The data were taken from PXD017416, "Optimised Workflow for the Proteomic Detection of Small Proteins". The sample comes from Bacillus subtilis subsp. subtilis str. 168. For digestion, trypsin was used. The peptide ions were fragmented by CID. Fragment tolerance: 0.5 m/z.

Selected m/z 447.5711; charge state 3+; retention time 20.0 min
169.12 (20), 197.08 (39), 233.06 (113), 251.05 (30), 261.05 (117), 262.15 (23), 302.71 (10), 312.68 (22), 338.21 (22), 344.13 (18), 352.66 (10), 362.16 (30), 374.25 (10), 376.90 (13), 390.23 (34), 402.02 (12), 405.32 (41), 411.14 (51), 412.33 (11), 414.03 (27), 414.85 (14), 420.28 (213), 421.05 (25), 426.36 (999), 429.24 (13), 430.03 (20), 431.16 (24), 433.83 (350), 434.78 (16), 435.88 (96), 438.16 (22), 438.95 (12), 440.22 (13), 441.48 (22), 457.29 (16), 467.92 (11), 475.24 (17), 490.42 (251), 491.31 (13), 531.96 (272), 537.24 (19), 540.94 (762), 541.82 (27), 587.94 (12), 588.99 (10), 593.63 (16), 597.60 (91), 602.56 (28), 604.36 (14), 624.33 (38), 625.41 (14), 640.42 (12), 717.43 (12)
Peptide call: M(+15.99)LTIGGKSFQSR - 99%
Modifications: oxidation on M1; Formula: C57H97N17O18S; Error: -0.3 ppm; Intensity explained: 52%; Bond coverage: 7 of 11; Protein match: Thiazole synthase (thiG, O31618); Protein positions: 3-14; Taxon: Bacillus subtilis; Order not fixed by the main ion series: G6-K7, S8-F9, Q10-R12
Assignments: a2 at 233.06, b2 at 261.05, y5++ at 312.68, b3 at 362.16, y3 at 390.23, y7++ at 405.32, y8++ at 433.83, y9++ at 490.42, y10-H2O++ or b10-NH3++ at 531.96, y10++ at 540.94, y11++ at 597.60, y5 at 624.33, y5 iso1 at 625.41